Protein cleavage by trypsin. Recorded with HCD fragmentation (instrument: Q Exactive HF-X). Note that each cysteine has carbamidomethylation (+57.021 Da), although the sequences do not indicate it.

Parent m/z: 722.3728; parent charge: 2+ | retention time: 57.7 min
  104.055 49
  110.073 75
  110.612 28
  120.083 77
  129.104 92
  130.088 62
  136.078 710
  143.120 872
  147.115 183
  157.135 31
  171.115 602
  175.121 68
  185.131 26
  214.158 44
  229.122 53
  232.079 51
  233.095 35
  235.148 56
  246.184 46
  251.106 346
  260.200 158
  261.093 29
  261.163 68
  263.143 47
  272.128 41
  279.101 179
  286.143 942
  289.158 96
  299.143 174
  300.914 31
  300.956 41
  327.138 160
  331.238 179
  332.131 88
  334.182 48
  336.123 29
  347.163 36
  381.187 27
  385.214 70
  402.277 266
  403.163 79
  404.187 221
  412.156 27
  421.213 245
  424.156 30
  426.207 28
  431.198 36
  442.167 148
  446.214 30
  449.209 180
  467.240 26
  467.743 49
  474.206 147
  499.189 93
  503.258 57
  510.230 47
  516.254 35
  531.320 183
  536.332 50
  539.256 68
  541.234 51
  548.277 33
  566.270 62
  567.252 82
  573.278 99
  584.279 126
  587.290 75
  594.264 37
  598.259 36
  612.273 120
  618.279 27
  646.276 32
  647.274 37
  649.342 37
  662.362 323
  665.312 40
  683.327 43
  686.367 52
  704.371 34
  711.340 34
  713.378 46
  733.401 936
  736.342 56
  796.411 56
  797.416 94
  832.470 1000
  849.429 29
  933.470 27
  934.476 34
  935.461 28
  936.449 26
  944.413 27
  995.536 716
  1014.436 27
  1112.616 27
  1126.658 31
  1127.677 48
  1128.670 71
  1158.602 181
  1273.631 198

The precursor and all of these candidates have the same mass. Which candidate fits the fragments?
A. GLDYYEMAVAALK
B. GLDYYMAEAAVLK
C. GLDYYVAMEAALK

Candidate C.

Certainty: high, 99%
Peak annotations:
104.055 → imm(M)
129.104 → y(1)-H2O
130.088 → y(1)-NH3
136.078 → imm(Y)
143.120 → a(2)
147.115 → y(1)
157.135 → internal AL-CO
171.115 → b(2)
185.131 → internal AL
229.122 → internal LD
235.148 → internal YV-CO
251.106 → internal DY-CO
260.200 → y(2)
261.093 → internal ME
263.143 → internal YV
272.128 → internal EAA
279.101 → internal DY
286.143 → b(3)
299.143 → internal YY-CO
327.138 → internal YY
331.238 → y(3)
332.131 → internal AME
334.182 → internal YVA
385.214 → internal EAAL
402.277 → y(4)
421.213 → a(4)
426.207 → internal YYV
431.198 → b(4)-H2O
442.167 → internal DYY
449.209 → b(4)
531.320 → y(5)
541.234 → internal DYYV
584.279 → a(5)
594.264 → b(5)-H2O
612.273 → b(5)
662.362 → y(6)
711.340 → b(6)
733.401 → y(7)
832.470 → y(8)
995.536 → y(9)
1158.602 → y(10)
1273.631 → y(11)